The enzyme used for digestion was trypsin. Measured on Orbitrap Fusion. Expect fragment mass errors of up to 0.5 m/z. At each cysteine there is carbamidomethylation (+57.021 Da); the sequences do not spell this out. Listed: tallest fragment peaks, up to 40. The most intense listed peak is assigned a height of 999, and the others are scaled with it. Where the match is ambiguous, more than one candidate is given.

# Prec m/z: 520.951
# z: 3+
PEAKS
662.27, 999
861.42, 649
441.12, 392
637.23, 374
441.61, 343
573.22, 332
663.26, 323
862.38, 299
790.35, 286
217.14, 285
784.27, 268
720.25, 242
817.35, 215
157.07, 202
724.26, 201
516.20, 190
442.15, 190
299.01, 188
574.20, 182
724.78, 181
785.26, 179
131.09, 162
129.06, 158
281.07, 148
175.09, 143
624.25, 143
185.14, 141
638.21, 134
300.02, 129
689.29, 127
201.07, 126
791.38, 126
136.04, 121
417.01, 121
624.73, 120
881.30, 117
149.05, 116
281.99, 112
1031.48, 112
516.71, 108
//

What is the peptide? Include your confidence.
1) IAETDGIAKPLYNR (prob. 0.99)

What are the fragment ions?
136.04 = Y immonium, 157.07 = a2+ or y1-H2O+, 175.09 = y1+, 185.14 = b2+, 441.12 = b9-H2O++, 516.20 = y9++, 624.25 = y11++, 637.23 = b12++, 662.27 = y5+, 663.26 = y5+ 13C, 689.29 = y12++, 724.26 = y13++, 790.35 = y6+, 791.38 = y6+ 13C, 861.42 = y7+, 862.38 = y7+ 13C, 1031.48 = y9+